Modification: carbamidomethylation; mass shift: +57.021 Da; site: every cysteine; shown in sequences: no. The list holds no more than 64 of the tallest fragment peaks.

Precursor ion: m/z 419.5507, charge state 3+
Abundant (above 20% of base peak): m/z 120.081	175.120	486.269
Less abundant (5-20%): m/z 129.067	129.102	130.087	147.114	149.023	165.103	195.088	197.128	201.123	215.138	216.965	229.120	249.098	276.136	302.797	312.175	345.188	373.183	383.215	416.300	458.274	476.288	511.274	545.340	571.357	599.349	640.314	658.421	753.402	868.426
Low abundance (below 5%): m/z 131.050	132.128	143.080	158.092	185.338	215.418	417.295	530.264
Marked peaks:
120.081 imm(F)
175.120 y1
201.123 ID-CO internal
640.314 y5
383.215 y3
868.426 y7
753.402 y6
276.136 b2
229.120 ID internal
511.274 y4
312.175 y2
158.092 y1-NH3
Candidate: FQIDIEQAHR [very high]
Modified residues: none; Theoretical neutral mass: 1255.6309 Da; Intensity explained: 47%; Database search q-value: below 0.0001; From protein: Guanosine-5'-triphosphate,3'-diphosphate pyrophosphatase (gppA, B4F1V2); Taxon: Proteus mirabilis; Residues whose order the peaks leave open: F1-Q2

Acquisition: Species listed for the study: Candida albicans and Proteus mirabilis HI4320. Conditions of this sample: strain: HI4320; medium: KBM cell culture medium; treatment: none (unconditioned medium); time: 5 h. The digest was prepared with trypsin. Instrument of acquisition: Q Exactive HF.